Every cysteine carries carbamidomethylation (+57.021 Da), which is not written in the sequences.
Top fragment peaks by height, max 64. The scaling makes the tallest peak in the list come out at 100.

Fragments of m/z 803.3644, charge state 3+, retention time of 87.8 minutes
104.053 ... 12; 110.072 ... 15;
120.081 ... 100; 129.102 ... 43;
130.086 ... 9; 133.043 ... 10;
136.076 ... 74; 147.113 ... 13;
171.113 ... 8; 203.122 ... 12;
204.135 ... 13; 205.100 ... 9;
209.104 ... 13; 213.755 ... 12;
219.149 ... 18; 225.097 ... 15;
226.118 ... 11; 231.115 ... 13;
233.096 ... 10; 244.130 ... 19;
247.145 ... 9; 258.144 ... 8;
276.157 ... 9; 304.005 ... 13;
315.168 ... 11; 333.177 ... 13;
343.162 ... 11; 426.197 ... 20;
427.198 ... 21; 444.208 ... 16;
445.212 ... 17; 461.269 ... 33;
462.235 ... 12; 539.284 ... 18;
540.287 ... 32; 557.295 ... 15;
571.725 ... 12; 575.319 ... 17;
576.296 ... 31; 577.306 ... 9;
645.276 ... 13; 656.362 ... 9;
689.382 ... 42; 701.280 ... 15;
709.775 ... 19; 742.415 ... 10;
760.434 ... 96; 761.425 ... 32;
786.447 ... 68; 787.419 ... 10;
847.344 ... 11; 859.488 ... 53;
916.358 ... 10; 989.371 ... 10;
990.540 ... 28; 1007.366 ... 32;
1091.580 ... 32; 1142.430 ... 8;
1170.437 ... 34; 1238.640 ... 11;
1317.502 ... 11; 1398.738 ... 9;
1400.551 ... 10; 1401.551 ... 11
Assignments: 104.053 immonium M; 110.072 immonium H; 120.081 immonium F; 129.102 y1-H2O; 130.086 y1-NH3; 133.043 immonium C(cam); 136.076 immonium Y; 147.113 y1; 171.113 internal VA; 203.122 internal MV-CO; 204.135 y2; 205.100 internal TM-CO; 219.149 a2; 231.115 internal MV; 233.096 internal TM; 244.130 internal DK; 247.145 b2; 258.144 internal KE; 315.168 y3-H2O; 333.177 y3; 461.269 y4; 576.296 y5; 645.276 b5; 689.382 y6; 709.775 b11^2; 742.415 y7-H2O; 760.434 y7; 847.344 b7; 859.488 y8; 989.371 b8-H2O; 990.540 y9; 1007.366 b8; 1091.580 y10; 1170.437 b9; 1238.640 y11; 1317.502 b10; 1400.551 b11-H2O; 1401.551 b11-NH3
Shortlist:
* FVTHCN[Deamidated]SCYFTMVAIDKEGK (confidence 0.95)
Calculated monoisotopic mass: 2407.0647 Da | Error: +2.8 ppm | Backbone bonds with an ion: 15 of 19 | Neutral mass: 2407.071 Da | Order not fixed by the main ion series: F1-V2, T3-C5, N6-S7

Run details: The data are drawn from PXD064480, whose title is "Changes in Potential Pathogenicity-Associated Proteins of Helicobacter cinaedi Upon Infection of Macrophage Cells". Organism: Helicobacter cinaedi CCUG 18818 = ATCC BAA-847. The sample: strain: ATCC BAA-847. The digesting enzyme was trypsin. Instrument | Q Exactive HF.